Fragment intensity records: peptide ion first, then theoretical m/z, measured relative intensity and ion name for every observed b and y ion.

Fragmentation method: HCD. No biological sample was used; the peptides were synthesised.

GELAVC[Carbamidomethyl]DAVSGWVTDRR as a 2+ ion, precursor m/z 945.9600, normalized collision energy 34
175.119/61 = y(1); 187.071/26 = b(2); 300.155/83 = b(3); 331.220/83 = y(2); 371.193/61 = b(4); 470.261/13 = b(5); 573.804/100 = y(10)^2+; 631.318/4 = y(11)^2+
711.333/9 = y(12)^2+; 745.319/4 = b(7); 760.867/9 = y(13)^2+; 796.386/9 = y(14)^2+; 852.928/30 = y(15)^2+; 889.464/4 = y(7); 915.424/9 = b(9); 1146.601/9 = y(10)
1421.659/9 = y(12)

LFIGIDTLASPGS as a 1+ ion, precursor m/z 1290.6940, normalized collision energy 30
260.124/66 = y(3); 261.160/71 = b(2); 347.156/33 = y(4); 374.244/25 = b(3); 418.193/2 = y(5); 431.265/100 = b(4); 531.277/2 = y(6); 544.349/42 = b(5)
632.325/3 = y(7); 659.376/23 = b(6); 760.424/75 = b(7); 873.508/19 = b(8); 944.545/14 = b(9); 1031.577/7 = b(10)

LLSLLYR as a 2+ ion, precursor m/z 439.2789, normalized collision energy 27
175.119/3 = y(1); 227.175/16 = b(2); 314.207/4 = b(3); 338.182/4 = y(2); 451.266/10 = y(3); 564.350/8 = y(4); 651.382/100 = y(5); 764.466/12 = y(6)

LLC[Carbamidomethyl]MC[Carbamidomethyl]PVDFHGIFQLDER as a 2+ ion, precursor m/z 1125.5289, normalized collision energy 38
175.119/27 = y(1); 227.175/21 = b(2); 304.162/100 = y(2); 387.206/80 = b(3); 419.188/9 = y(3); 518.247/8 = b(4); 532.273/9 = y(4); 557.786/9 = y(9)^2+
631.320/1 = y(10)^2+; 660.331/11 = y(5); 678.277/2 = b(5); 688.833/2 = y(11)^2+; 786.894/7 = y(13)^2+; 807.400/31 = y(6); 866.909/2 = y(14)^2+; 920.484/10 = y(7)
977.505/76 = y(8); 1114.564/40 = y(9); 1261.632/45 = y(10); 1330.574/2 = b(11); 1376.659/21 = y(11); 1475.728/6 = y(12); 1572.781/33 = y(13); 1732.811/2 = y(14)

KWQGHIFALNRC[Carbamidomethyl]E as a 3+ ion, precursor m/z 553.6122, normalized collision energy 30
148.060/71 = y(1); 308.091/4 = y(2); 319.164/55 = b(5)^2+; 346.163/3 = y(5)^2+; 375.706/37 = b(6)^2+; 443.240/2 = b(3); 449.240/25 = b(7)^2+; 455.216/8 = y(7)^2+
464.192/6 = y(3); 484.759/22 = b(8)^2+; 511.758/3 = y(8)^2+; 541.301/7 = b(9)^2+; 578.235/42 = y(4); 580.287/6 = y(9)^2+; 608.798/10 = y(10)^2+; 637.320/100 = b(5)
672.828/14 = y(11)^2+; 691.319/49 = y(5); 750.405/19 = b(6); 762.356/93 = y(6); 765.867/45 = y(12)^2+; 909.425/94 = y(7); 968.510/3 = b(8); 1022.509/12 = y(8)
1216.589/4 = y(10)

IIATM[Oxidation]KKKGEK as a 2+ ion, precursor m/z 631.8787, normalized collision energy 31
147.113/33 = y(1); 227.175/54 = b(2); 298.213/12 = b(3); 333.177/21 = y(3); 461.272/16 = y(4); 483.276/20 = y(8)^2+; 518.795/100 = y(9)^2+; 558.826/21 = b(10)^2+
575.337/38 = y(10)^2+; 589.367/13 = y(5); 717.462/10 = y(6); 802.486/9 = b(7); 930.581/9 = b(8); 965.545/17 = y(8); 1036.582/61 = y(9)

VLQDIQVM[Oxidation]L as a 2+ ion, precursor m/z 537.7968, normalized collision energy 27
132.102/49 = y(1); 213.160/48 = b(2); 279.137/100 = y(2); 341.218/16 = b(3); 378.206/40 = y(3); 456.245/52 = b(4); 506.264/30 = y(4); 569.329/30 = b(5)
697.388/56 = b(6); 734.375/8 = y(6); 796.456/57 = b(7); 862.434/21 = y(7); 943.492/28 = b(8)

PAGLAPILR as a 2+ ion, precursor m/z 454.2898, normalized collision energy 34
169.097/37 = b(2); 175.119/20 = y(1); 226.119/40 = b(3); 249.674/3 = y(4)^2+; 285.192/2 = y(5)^2+; 288.203/3 = y(2); 339.203/12 = b(4); 401.287/2 = y(3)
410.240/6 = b(5); 498.340/50 = y(4); 507.293/1 = b(6); 569.377/44 = y(5); 682.461/11 = y(6); 739.482/100 = y(7); 810.520/93 = y(8)

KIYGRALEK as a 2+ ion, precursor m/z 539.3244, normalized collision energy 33
147.113/12 = y(1); 242.186/6 = b(2); 276.155/3 = y(2); 418.735/4 = y(7)^2+; 460.277/1 = y(4); 466.272/4 = b(8)^2+; 475.277/9 = y(8)^2+; 618.372/1 = b(5)
673.399/13 = y(6); 689.409/2 = b(6); 802.493/5 = b(7); 836.462/100 = y(7); 931.536/14 = b(8); 949.547/46 = y(8)

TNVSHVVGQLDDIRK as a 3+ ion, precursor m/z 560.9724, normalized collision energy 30
147.113/10 = y(1); 208.653/2 = y(3)^2+; 216.098/100 = b(2); 266.166/9 = y(4)^2+; 303.214/3 = y(2); 315.166/14 = b(3); 319.666/4 = b(6)^2+; 323.680/8 = y(5)^2+
369.201/4 = b(7)^2+; 380.222/20 = y(6)^2+; 397.711/3 = b(8)^2+; 416.298/59 = y(3); 444.251/4 = y(7)^2+; 461.741/9 = b(9)^2+; 472.762/19 = y(8)^2+; 522.296/19 = y(9)^2+
531.325/30 = y(4); 539.257/15 = b(5); 571.830/10 = y(10)^2+; 638.326/31 = b(6); 640.359/38 = y(11)^2+; 646.352/92 = y(5); 683.875/77 = y(12)^2+; 733.410/92 = y(13)^2+
737.394/21 = b(7); 759.436/48 = y(6); 790.431/30 = y(14)^2+; 794.416/18 = b(8); 887.495/7 = y(7); 922.474/35 = b(9); 944.516/49 = y(8); 1043.584/31 = y(9)
1142.653/12 = y(10); 1265.612/2 = b(12)